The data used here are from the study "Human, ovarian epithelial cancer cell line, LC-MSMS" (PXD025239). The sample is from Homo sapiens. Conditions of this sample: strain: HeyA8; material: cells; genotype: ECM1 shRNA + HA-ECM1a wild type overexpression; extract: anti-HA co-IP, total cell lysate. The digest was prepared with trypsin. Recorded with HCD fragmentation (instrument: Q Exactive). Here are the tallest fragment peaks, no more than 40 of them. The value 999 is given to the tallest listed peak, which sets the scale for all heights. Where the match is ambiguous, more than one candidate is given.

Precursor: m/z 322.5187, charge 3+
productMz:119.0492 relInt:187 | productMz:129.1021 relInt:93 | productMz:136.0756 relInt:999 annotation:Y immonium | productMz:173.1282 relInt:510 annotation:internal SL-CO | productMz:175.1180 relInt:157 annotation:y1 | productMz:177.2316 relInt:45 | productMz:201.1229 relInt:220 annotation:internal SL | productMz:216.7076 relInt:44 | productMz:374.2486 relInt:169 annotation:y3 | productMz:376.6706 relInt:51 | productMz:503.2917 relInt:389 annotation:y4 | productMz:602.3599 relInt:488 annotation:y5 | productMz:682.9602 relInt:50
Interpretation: YSLVEAKR 0.99
Modified residues: none
Share of listed intensity explained: 86%
Bond coverage: 4 of 7
Order taken from the database: Y1-L3, A6-K7